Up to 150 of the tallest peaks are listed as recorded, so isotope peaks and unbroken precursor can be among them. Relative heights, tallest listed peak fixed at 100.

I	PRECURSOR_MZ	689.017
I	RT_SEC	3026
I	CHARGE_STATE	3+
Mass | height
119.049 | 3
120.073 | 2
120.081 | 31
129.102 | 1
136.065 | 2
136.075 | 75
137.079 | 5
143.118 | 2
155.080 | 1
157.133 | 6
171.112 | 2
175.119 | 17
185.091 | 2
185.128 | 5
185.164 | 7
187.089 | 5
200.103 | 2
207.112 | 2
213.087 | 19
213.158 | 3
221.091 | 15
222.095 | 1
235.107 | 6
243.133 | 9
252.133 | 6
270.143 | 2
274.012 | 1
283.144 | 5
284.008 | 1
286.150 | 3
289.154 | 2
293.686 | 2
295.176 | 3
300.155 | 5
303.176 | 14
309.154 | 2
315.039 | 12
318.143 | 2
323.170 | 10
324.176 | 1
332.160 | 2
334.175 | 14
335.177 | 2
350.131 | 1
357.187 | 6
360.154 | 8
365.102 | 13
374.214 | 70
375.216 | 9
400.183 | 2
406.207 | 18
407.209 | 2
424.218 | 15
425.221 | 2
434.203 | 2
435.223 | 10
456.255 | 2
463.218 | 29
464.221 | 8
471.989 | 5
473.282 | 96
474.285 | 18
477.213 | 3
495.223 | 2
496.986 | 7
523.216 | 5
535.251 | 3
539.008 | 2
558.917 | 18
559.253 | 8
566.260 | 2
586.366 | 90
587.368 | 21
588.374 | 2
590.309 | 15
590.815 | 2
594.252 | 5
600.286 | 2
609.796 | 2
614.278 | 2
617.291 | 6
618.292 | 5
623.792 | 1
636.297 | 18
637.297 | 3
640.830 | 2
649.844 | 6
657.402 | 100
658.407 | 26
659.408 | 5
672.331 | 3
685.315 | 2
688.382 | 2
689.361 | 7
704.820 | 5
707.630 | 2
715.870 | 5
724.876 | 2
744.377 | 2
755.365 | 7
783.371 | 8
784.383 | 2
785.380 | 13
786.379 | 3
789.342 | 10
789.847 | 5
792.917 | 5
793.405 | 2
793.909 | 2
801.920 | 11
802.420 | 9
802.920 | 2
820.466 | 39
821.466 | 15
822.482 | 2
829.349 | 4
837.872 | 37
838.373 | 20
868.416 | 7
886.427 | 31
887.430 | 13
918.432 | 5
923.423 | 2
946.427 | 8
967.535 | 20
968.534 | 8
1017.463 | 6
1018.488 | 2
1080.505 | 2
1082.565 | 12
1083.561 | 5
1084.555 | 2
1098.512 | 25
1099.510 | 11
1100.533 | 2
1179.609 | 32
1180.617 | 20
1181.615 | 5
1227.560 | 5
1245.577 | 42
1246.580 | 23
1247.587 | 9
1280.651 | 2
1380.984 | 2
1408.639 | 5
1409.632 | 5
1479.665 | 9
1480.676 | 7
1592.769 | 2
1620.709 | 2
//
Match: YGLEPGPATPDFYALVAQR, probability 99%
Formula: C96H141N23O28
Bonds covered: 15 of 18
From protein: Bcl-2-like protein 12 (BCL2L12, Q9HB09)
Protein positions: 79-97
Organism: Homo sapiens
Residues whose order the peaks leave open: Y1-G2, P5-G6, P7-A8
Annotated peaks:
mz,ion
120.08,imm. F
136.08,imm. Y
137.08,imm. Y+i
143.12,internal-GL-CO
155.08,internal-PG
157.13,internal-AL-CO
171.11,internal-GL
175.12,y1
185.09,internal-PD-CO
185.13,internal-AL
185.16,internal-LV-CO
200.10,internal-AQ
207.11,internal-YA-CO
213.09,internal-PD
213.16,internal-LV
221.09,b2
222.10,b2+i
235.11,internal-YA
243.13,internal-LE
252.13,internal-PGP
270.14,internal-PAT
286.15,y2-NH3
293.69,y5^2
300.16,internal-GLE
303.18,y2
323.17,internal-PGPA
324.18,internal-PGPA+i
334.18,b3
335.18,b3+i
357.19,y3-NH3
360.15,internal-PDF
374.21,y3
375.22,y3+i
424.22,internal-PGPAT
425.22,internal-PGPAT+i
435.22,a4
456.26,y4-NH3
463.22,b4
464.22,b4+i
473.28,y4
474.29,y4+i
523.22,internal-PDFY
586.37,y5
587.37,y5+i
588.37,y5+2i
590.31,y10^2
590.82,y10^2+i
594.25,internal-PDFYA
617.29,b6
640.83,y11^2
657.40,y6
658.41,y6+i
659.41,y6+2i
715.87,y13-H2O^2
724.88,y13^2
744.38,y14-H2O^2
785.38,b8
786.38,b8+i
792.92,y15-H2O^2
793.41,y15-NH3^2
793.91,y15-NH3^2+i
801.92,y15^2
802.42,y15^2+i
802.92,y15^2+2i
820.47,y7
821.47,y7+i
868.42,b9-H2O
886.43,b9
887.43,b9+i
967.54,y8
968.53,y8+i
1080.51,b11-H2O
1082.57,y9
1083.56,y9+i
1098.51,b11
1099.51,b11+i
1179.61,y10
1180.62,y10+i
1181.62,y10+2i
1227.56,b12-H2O
1245.58,b12
1246.58,b12+i
1247.59,b12+2i
1280.65,y11
1408.64,b13
1409.63,b13+i
1479.67,b14
1480.68,b14+i
1592.77,b15

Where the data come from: Sample organism: Homo sapiens. Precursor fragmentation: HCD.